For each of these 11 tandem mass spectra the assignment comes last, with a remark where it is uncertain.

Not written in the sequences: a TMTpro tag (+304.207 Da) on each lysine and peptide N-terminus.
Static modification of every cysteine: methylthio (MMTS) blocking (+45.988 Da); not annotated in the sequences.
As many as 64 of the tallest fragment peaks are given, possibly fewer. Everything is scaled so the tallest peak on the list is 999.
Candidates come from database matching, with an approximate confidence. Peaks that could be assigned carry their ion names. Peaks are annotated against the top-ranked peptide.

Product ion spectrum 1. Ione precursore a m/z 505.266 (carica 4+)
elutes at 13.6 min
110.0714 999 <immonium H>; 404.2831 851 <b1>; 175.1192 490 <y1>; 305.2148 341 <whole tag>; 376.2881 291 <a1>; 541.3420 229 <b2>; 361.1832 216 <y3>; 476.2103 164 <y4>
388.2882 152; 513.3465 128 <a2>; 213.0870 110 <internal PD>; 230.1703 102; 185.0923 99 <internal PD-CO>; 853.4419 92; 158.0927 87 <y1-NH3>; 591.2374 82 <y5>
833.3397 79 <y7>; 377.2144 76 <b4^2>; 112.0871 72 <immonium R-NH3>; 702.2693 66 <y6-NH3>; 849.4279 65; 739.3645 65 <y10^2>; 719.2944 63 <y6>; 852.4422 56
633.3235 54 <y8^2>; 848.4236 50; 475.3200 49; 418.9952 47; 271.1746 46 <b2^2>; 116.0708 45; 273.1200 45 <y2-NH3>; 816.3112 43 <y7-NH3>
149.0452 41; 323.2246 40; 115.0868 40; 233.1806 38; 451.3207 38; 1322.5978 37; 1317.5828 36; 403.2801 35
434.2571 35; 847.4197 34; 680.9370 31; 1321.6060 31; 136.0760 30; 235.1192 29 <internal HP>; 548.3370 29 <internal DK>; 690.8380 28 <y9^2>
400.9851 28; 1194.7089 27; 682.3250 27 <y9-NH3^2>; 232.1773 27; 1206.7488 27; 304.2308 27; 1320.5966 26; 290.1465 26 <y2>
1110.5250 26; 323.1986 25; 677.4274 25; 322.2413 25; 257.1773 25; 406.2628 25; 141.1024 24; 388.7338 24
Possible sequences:
- VHPDKNQDDADR (0.99)
Modifications: only the fixed ones; Share of listed intensity explained: 76%; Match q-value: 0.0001; Specificity: one end was not made by the enzyme

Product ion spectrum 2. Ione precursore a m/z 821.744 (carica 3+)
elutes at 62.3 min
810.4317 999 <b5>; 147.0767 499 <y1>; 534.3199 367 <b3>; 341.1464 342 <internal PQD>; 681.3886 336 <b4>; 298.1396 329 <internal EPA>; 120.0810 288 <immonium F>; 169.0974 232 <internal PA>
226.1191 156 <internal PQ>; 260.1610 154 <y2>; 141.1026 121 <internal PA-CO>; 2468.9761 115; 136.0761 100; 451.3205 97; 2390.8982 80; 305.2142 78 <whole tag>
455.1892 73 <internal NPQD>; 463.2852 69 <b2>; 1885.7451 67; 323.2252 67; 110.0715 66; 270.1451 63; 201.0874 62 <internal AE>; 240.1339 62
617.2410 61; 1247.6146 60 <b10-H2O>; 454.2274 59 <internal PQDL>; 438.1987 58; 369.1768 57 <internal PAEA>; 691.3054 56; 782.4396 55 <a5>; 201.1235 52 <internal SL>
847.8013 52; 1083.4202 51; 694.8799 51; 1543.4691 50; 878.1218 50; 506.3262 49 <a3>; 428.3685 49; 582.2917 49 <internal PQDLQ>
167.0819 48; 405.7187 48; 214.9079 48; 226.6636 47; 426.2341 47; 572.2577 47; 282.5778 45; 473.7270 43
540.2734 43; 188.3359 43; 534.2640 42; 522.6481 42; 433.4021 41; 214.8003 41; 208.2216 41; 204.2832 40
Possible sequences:
- TGAFEPAEASVNPQDLQGSLQ (0.90)
Modifications: only the fixed ones; Share of listed intensity explained: 70%; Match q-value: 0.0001; Specificity: one end was not made by the enzyme

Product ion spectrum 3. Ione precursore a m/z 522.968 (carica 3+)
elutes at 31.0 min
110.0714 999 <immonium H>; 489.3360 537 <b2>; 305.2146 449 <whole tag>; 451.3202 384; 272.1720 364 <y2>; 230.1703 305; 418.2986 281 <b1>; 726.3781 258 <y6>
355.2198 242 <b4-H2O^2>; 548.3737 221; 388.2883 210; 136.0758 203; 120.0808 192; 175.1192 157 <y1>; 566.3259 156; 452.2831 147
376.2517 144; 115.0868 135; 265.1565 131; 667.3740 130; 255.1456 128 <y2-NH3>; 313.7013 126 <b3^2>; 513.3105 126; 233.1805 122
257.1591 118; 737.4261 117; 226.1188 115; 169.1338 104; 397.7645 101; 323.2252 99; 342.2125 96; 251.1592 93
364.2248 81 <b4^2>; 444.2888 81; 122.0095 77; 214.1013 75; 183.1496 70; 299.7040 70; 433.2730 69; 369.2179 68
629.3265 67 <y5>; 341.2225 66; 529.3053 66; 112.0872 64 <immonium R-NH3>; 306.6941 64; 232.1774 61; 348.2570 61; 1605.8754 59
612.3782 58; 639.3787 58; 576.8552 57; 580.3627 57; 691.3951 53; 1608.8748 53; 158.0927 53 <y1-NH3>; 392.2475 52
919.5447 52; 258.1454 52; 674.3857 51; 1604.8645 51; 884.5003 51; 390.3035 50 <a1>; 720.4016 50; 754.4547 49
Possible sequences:
- LAHTLPVEEPR selected as M+1 (0.99)
Modifications: only the fixed ones; Share of listed intensity explained: 43%; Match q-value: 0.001

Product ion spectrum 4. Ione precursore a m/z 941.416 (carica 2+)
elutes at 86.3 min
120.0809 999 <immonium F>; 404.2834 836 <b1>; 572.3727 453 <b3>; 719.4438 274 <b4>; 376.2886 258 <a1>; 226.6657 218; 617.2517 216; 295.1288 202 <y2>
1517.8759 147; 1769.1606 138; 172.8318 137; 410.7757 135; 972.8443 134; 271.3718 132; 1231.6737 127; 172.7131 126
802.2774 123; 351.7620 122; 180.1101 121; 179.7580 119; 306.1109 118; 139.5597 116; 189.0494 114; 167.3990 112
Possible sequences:
- VPAFEGDDGFCVFE (0.80)

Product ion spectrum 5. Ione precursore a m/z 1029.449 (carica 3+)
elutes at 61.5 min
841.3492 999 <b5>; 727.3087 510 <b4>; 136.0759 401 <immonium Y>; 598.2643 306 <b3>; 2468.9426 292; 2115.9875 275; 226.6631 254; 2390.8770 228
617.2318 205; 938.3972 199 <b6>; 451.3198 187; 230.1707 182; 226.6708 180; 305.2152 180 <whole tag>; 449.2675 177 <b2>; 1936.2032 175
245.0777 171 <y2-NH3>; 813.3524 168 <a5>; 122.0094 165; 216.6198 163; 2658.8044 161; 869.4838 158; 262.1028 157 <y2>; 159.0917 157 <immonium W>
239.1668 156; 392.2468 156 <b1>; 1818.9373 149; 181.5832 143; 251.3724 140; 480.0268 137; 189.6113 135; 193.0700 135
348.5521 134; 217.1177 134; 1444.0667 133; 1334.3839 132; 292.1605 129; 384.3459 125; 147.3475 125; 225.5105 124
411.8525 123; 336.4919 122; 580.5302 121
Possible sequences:
- SGCENPPIVSKDWDNEYCSNE (0.90)
Modifications: only the fixed ones; Share of listed intensity explained: 42%; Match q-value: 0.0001; Specificity: one end was not made by the enzyme

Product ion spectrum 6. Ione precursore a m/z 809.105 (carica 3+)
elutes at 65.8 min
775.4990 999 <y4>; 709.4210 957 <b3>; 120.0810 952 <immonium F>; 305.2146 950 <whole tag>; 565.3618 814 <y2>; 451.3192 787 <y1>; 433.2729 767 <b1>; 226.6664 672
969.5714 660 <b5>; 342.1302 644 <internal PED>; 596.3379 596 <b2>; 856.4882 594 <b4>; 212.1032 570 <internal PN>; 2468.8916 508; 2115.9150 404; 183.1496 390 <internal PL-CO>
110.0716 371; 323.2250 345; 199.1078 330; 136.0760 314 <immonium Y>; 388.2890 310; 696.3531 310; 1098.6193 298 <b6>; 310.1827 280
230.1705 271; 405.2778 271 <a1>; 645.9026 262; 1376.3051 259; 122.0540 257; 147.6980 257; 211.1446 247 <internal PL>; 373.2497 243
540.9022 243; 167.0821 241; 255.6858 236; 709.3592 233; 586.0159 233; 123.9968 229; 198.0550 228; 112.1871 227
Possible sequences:
- QYLFLEPNPEDPLNK (0.99)
Modifications: only the fixed ones; Share of listed intensity explained: 61%; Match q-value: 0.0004; Specificity: one end was not made by the enzyme

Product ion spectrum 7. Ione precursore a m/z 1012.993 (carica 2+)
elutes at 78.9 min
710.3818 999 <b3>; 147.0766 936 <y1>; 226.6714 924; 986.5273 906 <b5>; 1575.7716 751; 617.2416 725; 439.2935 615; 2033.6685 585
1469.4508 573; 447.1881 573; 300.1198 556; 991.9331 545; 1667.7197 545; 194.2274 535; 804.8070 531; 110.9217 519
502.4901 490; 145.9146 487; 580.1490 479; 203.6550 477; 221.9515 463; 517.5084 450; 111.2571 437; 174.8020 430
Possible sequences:
- YQNLYIPSDFFDAQ (0.45)

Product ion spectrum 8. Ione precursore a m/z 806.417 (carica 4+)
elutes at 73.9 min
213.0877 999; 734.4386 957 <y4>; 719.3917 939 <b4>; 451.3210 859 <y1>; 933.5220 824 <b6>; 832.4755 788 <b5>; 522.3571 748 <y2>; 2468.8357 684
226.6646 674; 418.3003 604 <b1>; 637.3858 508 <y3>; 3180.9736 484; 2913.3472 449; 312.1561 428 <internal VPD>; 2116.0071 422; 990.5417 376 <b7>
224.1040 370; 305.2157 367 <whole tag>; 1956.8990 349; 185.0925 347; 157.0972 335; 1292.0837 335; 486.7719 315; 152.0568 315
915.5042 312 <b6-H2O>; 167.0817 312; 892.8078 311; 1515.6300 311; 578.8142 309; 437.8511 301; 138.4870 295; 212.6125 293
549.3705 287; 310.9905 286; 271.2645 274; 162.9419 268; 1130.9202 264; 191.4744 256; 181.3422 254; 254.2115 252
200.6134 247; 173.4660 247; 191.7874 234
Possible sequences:
- LEGDLTGPSVGVEVPDVELECPDAK (0.90)
Modifications: only the fixed ones; Share of listed intensity explained: 41%; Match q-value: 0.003

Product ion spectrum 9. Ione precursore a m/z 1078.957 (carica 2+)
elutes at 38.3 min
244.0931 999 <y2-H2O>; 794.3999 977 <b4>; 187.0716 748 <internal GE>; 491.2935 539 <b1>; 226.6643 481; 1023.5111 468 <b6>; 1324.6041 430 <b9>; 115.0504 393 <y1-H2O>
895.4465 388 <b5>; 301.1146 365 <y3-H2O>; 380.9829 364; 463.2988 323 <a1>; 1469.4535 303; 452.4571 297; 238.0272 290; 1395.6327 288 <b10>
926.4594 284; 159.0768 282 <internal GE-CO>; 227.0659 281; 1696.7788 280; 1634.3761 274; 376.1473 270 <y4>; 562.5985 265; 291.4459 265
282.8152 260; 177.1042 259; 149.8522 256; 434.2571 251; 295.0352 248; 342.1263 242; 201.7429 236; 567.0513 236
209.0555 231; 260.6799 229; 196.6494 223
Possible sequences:
- WTSDTQGDEAEAGEGGEN (0.90)
Modifications: only the fixed ones; Share of listed intensity explained: 52%; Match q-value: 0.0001; Specificity: one end was not made by the enzyme

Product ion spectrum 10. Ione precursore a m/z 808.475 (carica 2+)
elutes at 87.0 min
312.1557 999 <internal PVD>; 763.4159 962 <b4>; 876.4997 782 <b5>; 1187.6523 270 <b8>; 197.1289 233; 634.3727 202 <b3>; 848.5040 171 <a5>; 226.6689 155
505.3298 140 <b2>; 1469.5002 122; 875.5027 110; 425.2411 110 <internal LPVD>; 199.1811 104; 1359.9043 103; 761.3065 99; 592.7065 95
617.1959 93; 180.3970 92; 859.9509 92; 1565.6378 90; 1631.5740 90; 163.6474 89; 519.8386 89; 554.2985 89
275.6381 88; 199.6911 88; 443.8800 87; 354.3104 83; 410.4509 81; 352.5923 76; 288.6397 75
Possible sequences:
- SLEELPVDIILA (0.75)

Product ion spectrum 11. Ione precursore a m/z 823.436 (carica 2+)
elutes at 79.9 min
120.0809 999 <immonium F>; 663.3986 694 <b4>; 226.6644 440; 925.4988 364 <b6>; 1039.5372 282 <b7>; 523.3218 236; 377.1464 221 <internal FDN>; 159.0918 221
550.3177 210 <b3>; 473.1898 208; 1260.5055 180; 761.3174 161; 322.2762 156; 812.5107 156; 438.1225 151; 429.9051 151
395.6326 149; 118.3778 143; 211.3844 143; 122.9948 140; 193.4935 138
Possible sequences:
- SGTIFDNFLITN (0.70)

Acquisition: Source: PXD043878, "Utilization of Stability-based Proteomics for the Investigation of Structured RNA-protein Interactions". Source organism: Homo sapiens. The sample: strain: LNCaP; material: nuclear lysate. Proteins were cut into peptides with trypsin. MS/MS on Orbitrap Exploris 480, fragmentation by HCD.